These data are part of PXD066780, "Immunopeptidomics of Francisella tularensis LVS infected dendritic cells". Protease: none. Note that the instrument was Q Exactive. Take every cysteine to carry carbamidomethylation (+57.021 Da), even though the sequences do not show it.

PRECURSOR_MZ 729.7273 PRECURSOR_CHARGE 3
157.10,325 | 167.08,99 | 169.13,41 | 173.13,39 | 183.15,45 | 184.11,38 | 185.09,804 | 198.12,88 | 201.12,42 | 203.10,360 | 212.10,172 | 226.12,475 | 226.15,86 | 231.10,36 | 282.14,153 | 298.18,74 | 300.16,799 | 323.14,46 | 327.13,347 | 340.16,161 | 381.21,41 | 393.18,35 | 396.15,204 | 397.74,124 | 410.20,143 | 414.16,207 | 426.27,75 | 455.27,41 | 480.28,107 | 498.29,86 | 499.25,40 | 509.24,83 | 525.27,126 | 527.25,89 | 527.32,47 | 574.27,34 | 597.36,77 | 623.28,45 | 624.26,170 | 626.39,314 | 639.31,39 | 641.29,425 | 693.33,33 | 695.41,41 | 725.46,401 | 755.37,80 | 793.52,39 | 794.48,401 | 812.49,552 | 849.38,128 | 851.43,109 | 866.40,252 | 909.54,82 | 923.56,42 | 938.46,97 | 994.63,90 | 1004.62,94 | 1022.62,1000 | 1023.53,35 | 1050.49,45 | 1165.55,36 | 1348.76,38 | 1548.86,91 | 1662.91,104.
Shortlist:
1. KPTVTVVSPLPNDSINPQPSP, probability 0.99
Chemical formula: C97H159N25O32
Calculated mass: 2186.1583 Da
Precursor mass error: +0.8 ppm
From protein: Protein EVI2B (Evi2b, Q8VD58)
Protein positions: 354-374
Observed mass: 2186.160 Da
Residues the ladder does not order: K1-P2, T3-V4, P11-D13, S14-I15, P17-Q18, S20-P21
Fragment ions: b10 1022.62; y2-H2O 185.09; y3 300.16; b8 812.49; internal-PQ 226.12; internal-PNDSIN 641.29; b7 725.46; b8-H2O 794.48; y2 203.10; internal-PND 327.13; b6 626.39; internal-PNDS 414.16; internal-PN 212.10; internal-NPQ 340.16; y3-H2O 282.14; y4-H2O 410.20; y5 525.27; b8-H2O++ 397.74; b16 1662.91; b10-H2O 1004.62; b15 1548.86; a10 994.63; internal-PNDSI 527.25; internal-PQ-CO 198.12; b2 226.15; internal-PTVTV 498.29; b9 909.54; internal-PTVTVV 597.36; b4 426.27; internal-PTV 298.18; b5 527.32; y10-H2O 1050.49; internal-TV 201.12; b9++ 455.27; y6 639.31; internal-TV-CO 173.13; internal-PN-CO 184.11; b13 1348.76; y11 1165.55